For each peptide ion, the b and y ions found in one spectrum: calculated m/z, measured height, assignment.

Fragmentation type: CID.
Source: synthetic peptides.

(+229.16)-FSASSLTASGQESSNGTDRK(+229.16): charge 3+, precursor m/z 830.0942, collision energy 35
266.692 48 y2++
324.206 3 y3++
374.729 7 y4++
376.276 37 y1+
377.239 27 b1+
403.240 100 y5++
460.262 13 y6++
464.271 18 b2+
503.778 5 y7++
532.377 28 y2+
535.308 17 b3+
547.294 48 y8++
611.815 7 y9++
622.340 18 b4+
647.404 7 y3+
675.844 7 y10++
704.355 18 y11++
709.372 33 b5+
748.451 25 y4+
783.389 28 y13++
805.473 50 y5+
822.456 8 b6+
890.455 13 y15++
919.516 8 y6+
923.504 30 b7+
933.971 12 y16++
977.487 48 y17++
994.541 20 b8+
1006.548 17 y7+
1013.006 12 y18++
1057.003 78 b19++
1081.573 17 b9+
1093.580 17 y8+
1138.594 7 b10+
1222.623 8 y9+
1266.653 10 b11+
1350.681 2 y10+
1395.695 18 b12+
1407.703 5 y11+
1482.727 3 b13+
1494.735 5 y12+
1565.772 3 y13+
1569.759 3 b14+
1666.819 7 y14+
1683.802 2 b15+
1956.898 13 b18+

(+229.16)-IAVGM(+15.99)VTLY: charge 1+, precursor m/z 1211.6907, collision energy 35
343.254 3 b1+
414.291 17 b2+
513.360 27 b3+
570.381 17 b4+
699.338 2 y6+
717.417 25 b5+
798.407 2 y7+
816.485 48 b6+
869.444 8 y8+
917.533 53 b7+
1030.617 100 b8+

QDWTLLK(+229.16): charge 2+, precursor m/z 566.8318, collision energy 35
244.093 5 b2+
352.249 1 y4++
376.276 93 y1+
430.172 13 b3+
445.289 10 y5++
489.360 100 y2+
502.803 20 y6++
531.220 18 b4+
602.444 31 y3+
644.304 21 b5+
703.492 23 y4+
757.388 21 b6+
889.571 13 y5+
1004.598 3 y6+

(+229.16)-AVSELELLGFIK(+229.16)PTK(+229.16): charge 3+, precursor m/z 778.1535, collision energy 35
301.207 17 b1+
376.276 15 y1+
400.276 25 b2+
466.321 20 y4++
477.323 6 y2+
487.308 6 b3+
522.863 21 y5++
574.376 100 y3+
596.397 18 y6++
616.350 19 b4+
624.908 32 y7++
681.450 19 y8++
729.434 13 b5+
737.992 31 y9++
802.513 9 y10++
858.477 56 b6+
880.042 80 b12++
923.576 7 y12++
928.568 1 b13++
931.634 27 y4+
967.092 34 y13++
971.561 36 b7+
979.092 6 b14++
1016.627 21 y14++
1044.718 14 y5+
1084.645 24 b8+
1141.667 13 b9+
1191.786 5 y6+
1248.808 20 y7+
1288.735 8 b10+
1361.892 6 y8+
1401.819 8 b11+
1474.976 1 y9+
1604.019 3 y10+
1759.077 1 b12+